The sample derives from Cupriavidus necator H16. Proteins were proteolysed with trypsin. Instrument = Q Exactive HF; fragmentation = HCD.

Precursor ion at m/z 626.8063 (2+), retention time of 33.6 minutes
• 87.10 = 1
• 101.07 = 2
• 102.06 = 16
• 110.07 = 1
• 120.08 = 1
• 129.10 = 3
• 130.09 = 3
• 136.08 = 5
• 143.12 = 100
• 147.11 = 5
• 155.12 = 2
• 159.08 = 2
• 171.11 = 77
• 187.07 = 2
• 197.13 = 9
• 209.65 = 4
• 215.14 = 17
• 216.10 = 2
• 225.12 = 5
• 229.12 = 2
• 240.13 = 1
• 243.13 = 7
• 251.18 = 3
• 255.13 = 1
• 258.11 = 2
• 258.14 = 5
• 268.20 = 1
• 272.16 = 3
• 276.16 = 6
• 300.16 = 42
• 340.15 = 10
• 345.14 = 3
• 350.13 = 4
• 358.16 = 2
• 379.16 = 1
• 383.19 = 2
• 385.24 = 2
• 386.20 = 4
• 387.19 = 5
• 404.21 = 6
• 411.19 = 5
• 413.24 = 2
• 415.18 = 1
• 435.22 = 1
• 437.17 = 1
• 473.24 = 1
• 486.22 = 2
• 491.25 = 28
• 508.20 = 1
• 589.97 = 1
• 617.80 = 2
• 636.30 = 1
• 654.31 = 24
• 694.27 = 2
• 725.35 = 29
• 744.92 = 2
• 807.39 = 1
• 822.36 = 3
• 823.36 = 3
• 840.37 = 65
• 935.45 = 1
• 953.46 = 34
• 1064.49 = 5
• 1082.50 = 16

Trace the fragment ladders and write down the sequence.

Precursor record: m/z 626.8063 | charge 2+ | neutral mass 1251.598 Da.

Start at 19.018 (water plus a proton) and follow the y series from the C-terminus:
y1 147.11: +128.09 = K
y2 276.16: +129.05 = E
y3 404.21: +128.05 = Q
y4 491.25: +87.04 = S
y5 654.31: +163.06 = Y
y6 725.35: +71.04 = A
y7 840.37: +115.02 = D
y8 953.46: +113.09 = L/I
y9 1082.50: +129.04 = E
Gap between the last y ion and the whole peptide (MH+): 170.11 = possibly A + V, or G + L/I

b ladder (N-terminus first), start = proton (1.007):
b2 171.11: +170.10 = possibly A + V, or G + L/I
b3 300.16: +129.05 = E
b4 413.24: +113.08 = L/I

Together the steps give <170.10>ELDAYSQEK, with each open stretch written as its mass. I and L are not distinguished.

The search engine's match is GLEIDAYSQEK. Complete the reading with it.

170.10: GL, 170.106 by calculation
Whole peptide: calculated 1251.598 Da, measured 1251.598.

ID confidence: 99%
Peak identities:
imm. Q 101.07
imm. E 102.06
y(1)-H2O+ 129.10
y(1)-NH3+ 130.09
imm. Y 136.08
a(2)+ 143.12
y(1)+ 147.11
int(DA-CO) 159.08
b(2)+ 171.11
int(DA) 187.07
int(LE-CO) 215.14
int(SQ) 216.10
int(LE-H2O) 225.12
int(ID) 229.12
int(LE) 243.13
int(QE) 258.11
y(2)-H2O+ 258.14
a(3)+ 272.16
y(2)+ 276.16
b(3)+ 300.16
int(EID-H2O) 340.15
int(SQE) 345.14
int(DAY) 350.13
int(EID) 358.16
int(YSQ) 379.16
a(4)+ 385.24
y(3)-H2O+ 386.20
y(3)-NH3+ 387.19
y(3)+ 404.21
b(4)+ 413.24
int(DAYS) 437.17
y(4)-H2O+ 473.24
y(4)+ 491.25
int(YSQE) 508.20
prec-H2O++ 617.80
y(5)-H2O+ 636.30
y(5)+ 654.31
y(6)+ 725.35
y(7)-H2O+ 822.36
y(7)+ 840.37
y(8)-H2O+ 935.45
y(8)+ 953.46
y(9)-H2O+ 1064.49
y(9)+ 1082.50